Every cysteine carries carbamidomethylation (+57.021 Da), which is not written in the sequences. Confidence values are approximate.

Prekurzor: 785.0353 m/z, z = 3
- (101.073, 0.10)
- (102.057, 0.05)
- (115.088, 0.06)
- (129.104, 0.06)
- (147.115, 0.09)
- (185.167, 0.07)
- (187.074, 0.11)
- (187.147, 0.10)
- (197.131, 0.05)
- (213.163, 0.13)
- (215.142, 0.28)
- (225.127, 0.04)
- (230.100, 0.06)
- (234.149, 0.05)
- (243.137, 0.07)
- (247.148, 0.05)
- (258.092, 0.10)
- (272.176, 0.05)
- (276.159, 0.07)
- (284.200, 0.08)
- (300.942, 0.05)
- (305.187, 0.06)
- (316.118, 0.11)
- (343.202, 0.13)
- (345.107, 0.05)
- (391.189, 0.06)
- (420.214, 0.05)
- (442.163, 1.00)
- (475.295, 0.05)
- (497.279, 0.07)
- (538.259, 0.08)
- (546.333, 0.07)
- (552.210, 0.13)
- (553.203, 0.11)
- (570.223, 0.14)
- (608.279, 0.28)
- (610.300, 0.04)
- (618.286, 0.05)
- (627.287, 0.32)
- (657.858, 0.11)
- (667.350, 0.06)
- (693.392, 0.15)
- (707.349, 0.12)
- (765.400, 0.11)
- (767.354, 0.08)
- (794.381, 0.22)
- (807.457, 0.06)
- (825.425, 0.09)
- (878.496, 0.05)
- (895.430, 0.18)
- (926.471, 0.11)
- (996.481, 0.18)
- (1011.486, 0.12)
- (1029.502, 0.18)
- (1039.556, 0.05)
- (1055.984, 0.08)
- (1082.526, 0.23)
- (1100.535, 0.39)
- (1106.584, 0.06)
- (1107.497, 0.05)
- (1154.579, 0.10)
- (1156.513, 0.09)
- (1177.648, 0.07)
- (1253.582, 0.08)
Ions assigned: 147.115 (y1), 234.149 (y2), 305.187 (y3), 420.214 (y4), 608.279 (y6), 707.349 (y7), 794.381 (y8), 895.430 (y9), 996.481 (y10), 1156.513 (y11), 627.287 (y12++), 1055.984 (y20++), 243.137 (b2), 1029.502 (b9), 1100.535 (b10), 129.104 (y1-H2O), 618.286 (y12-H2O++), 225.127 (b2-H2O), 1011.486 (b9-H2O), 1082.526 (b10-H2O), 102.057 (a1), 215.142 (a2), 187.074 (DA internal), 230.100 (PC-CO internal), 258.092 (PC internal)
Possible sequences:
1. ELEELRGSDAPCTTSVGMDASK: 99%
Calculated mass: 2352.0573 Da | Mass error: +11.3 ppm | Explained intensity: 46% | Bond coverage: 13 of 21 | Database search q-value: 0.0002 | Protein: Acetaldehyde dehydrogenase (Acetylating) (RAK27_04075, A0AAW9K6A1) | Residues: 451-472 | Precursor neutral mass: 2352.084 Da | Stretches of unproven order: E1-L2, E3-D9, G17-M18

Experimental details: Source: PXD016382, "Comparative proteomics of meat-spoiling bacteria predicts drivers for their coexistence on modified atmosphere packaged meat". Sample details: material: bacterial cells; medium: meat simulation medium; time: exponential growth phase. Peptides were produced with trypsin as the protease. Peptides were fragmented with HCD and the spectra were recorded on Q Exactive HF-X.